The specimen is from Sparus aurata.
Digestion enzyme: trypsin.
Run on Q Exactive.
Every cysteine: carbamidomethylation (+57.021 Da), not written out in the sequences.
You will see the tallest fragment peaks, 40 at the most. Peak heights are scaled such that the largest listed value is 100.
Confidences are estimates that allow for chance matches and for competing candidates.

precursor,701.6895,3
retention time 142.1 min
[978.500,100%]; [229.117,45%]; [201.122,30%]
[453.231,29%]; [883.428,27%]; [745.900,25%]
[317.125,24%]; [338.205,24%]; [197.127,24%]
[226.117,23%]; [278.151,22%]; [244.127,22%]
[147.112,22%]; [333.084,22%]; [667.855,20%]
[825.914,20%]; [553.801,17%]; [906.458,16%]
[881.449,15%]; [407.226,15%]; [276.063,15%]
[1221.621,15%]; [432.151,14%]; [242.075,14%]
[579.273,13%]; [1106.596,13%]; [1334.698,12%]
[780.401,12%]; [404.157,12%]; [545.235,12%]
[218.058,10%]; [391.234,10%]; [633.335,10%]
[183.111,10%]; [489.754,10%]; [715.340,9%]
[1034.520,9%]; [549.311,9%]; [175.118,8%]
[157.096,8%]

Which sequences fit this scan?
(-17.03)-QLLDCGVLDKPTFNQLMK
Posterior probability: 0.99

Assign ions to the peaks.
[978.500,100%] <y(8)>; [229.117,45%] <int(LD)>; [201.122,30%] <int(LD-CO)>
[453.231,29%] <b(4)>; [883.428,27%] <y(15)++>; [745.900,25%] <y(13)++>
[317.125,24%] <int(CGV)>; [338.205,24%] <b(3)>; [197.127,24%] <a(2)>
[226.117,23%] <?>; [278.151,22%] <y(2)>; [244.127,22%] <int(DK)>
[147.112,22%] <y(1)>; [333.084,22%] <int(DCG)>; [667.855,20%] <y(11)++>
[825.914,20%] <y(14)++>; [553.801,17%] <y(9)++>; [906.458,16%] <?>
[881.449,15%] <y(7)>; [407.226,15%] <?>; [276.063,15%] <int(DC)>
[1221.621,15%] <y(10)>; [432.151,14%] <int(DCGV)>; [242.075,14%] <?>
[579.273,13%] <?>; [1106.596,13%] <y(9)>; [1334.698,12%] <y(11)>
[780.401,12%] <y(6)>; [404.157,12%] <?>; [545.235,12%] <?>
[218.058,10%] <int(CG)>; [391.234,10%] <y(3)>; [633.335,10%] <y(5)>
[183.111,10%] <?>; [489.754,10%] <y(8)++>; [715.340,9%] <?>
[1034.520,9%] <?>; [549.311,9%] <?>; [175.118,8%] <?>
[157.096,8%] <int(GV)>

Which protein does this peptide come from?
Desmoplakin b (LOC115591463, A0A671W225), residues 2198 to 2215.

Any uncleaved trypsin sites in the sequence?
None.

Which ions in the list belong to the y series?
y1, y2, y3, y5, y6, y7, y8, y9, y10, y11, y13, y14 and y15.